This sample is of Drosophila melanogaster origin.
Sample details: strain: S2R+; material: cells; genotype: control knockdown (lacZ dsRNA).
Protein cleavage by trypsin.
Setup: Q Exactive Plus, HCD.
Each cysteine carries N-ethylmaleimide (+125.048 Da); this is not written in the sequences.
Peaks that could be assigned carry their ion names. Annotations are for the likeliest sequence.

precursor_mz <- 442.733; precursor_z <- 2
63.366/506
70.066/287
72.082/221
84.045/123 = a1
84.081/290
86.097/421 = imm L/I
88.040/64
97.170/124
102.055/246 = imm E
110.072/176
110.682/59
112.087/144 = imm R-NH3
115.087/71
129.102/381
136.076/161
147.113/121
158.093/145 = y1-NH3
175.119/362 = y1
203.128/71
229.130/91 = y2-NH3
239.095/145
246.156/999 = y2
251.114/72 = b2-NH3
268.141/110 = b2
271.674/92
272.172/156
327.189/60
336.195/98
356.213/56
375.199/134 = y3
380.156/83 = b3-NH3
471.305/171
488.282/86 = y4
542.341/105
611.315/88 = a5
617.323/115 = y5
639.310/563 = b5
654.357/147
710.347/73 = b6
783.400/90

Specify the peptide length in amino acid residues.
Its length is 7 residues.

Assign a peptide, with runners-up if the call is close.
[Gln->pyro-Glu]-QRELEAR
Chance of being right: 0.99

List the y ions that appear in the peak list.
y1, y2, y3, y4 and y5.

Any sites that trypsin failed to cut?
Uncut after R2; total 1.

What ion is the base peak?
Identity of m/z 246.156: y2 - the last 2 residues (AR), charge 1+.